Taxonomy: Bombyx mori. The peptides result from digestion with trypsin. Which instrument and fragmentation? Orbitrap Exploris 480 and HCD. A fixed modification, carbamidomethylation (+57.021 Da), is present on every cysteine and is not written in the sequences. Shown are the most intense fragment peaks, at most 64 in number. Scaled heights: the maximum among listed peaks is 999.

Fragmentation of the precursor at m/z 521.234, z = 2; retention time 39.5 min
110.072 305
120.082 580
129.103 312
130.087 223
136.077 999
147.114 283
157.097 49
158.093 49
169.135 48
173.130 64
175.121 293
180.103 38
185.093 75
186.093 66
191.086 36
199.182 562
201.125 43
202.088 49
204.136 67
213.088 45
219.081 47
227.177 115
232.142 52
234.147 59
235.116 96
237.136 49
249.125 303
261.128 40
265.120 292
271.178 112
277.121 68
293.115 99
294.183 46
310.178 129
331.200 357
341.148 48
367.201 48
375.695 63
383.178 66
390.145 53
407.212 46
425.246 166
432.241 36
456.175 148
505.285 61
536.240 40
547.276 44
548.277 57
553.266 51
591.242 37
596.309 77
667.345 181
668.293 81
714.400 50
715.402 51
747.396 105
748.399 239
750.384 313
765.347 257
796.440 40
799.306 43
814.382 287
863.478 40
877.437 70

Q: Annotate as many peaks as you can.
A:
mz,ion
147.114,y1 +K
310.178,y2 +Y
553.266,y4 +QD
668.293,y5 +D
765.347,y6 +P
383.178,y6^2+
277.121,b2 +FE
129.103,y1-H2O
130.087,y1-NH3
536.240,y4-NH3
249.125,a2
341.148,internal-PDQ
456.175,internal-PDQD
120.082,imm. F
136.077,imm. Y

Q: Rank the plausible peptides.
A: FEPDQDYK
Est. probability: 98%